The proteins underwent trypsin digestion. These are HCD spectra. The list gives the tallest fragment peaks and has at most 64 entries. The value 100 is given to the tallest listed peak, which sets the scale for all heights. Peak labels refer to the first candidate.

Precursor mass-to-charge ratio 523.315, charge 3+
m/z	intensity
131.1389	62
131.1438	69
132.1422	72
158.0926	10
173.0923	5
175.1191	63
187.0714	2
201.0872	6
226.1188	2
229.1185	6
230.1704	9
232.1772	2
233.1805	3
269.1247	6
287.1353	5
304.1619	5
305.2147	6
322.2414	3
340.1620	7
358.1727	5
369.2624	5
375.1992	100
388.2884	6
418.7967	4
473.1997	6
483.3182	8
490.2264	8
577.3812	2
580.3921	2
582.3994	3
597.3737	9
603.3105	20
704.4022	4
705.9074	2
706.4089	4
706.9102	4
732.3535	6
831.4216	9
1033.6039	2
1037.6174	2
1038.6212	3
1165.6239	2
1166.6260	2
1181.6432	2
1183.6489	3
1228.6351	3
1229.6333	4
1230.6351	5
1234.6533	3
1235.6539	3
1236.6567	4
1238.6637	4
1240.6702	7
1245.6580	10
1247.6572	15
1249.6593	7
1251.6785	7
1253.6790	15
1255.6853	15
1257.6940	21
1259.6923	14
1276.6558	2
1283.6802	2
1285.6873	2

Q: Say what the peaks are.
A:
175.1191,y1 +R
304.1619,y2 +E
375.1992,y3 +A
490.2264,y4 +D
603.3105,y5 +L
732.3535,y6 +E
831.4216,y7 +V
369.2624,b1^2+ +(itraq8)-K(itraq8)
418.7967,b2^2+ +V
483.3182,b3^2+ +E
597.3737,b5^2+ +LD
158.0926,y1-NH3
287.1353,y2-NH3
358.1727,y3-NH3
473.1997,y4-NH3
305.2147,cleaved tag

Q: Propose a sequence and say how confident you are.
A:
- (itraq8)-K(itraq8)VELDAER | very strong

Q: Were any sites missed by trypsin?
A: Count: 1. Location: after K1.

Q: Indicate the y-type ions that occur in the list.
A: y1, y2, y3, y4, y5, y6 and y7.